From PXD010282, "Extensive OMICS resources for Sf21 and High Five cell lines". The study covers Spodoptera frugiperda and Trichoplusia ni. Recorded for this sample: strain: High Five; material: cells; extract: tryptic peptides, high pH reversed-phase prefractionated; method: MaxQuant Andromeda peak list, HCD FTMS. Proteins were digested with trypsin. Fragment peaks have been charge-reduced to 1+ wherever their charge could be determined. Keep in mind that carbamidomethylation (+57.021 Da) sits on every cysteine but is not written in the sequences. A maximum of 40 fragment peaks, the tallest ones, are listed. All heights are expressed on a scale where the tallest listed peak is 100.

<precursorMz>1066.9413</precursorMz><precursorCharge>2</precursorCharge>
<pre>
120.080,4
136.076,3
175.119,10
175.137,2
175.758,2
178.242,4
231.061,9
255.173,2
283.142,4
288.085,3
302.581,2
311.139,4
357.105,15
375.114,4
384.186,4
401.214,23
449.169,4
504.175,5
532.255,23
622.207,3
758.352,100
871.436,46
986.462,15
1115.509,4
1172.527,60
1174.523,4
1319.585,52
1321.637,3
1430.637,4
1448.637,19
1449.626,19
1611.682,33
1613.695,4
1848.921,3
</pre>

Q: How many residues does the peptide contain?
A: Length: 18 residues.

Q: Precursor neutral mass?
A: 2131.868 Da = 2 × (m/z − 1.00728).

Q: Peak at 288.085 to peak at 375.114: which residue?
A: Between the peaks lies a gap of 87.029, matching serine (S), for which the residue mass is 87.032.

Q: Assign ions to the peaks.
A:
mz,ion
758.352,y(6)
1172.527,y(10)
1319.585,y(11)
871.436,y(7)
532.255,y(4)
401.214,y(3)
1448.637,y(12)
357.105,b(4)-H2O
986.462,y(8)
175.119,y(1)
231.061,b(2)
504.175,b(5)-H2O
384.186,y(3)-NH3
311.139,internal FY
375.114,b(4)
120.080,immonium F
1430.637,y(12)-H2O
449.169,internal FGED
283.142,internal FY-CO
1115.509,y(9)
288.085,b(3)
136.076,immonium Y

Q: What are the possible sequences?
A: DDGSFYEFGEDIPEMPER
Posterior probability: 99%

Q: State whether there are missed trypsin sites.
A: No.

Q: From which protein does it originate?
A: Asparagine--tRNA ligase, cytoplasmic (LOC113503013, A0A7E5WIQ6, Trichoplusia ni), residues 414 to 431.

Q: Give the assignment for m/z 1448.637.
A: The m/z 1448.637 peak is y(12), meaning the last 12 residues (EFGEDIPEMPER), charge 1+.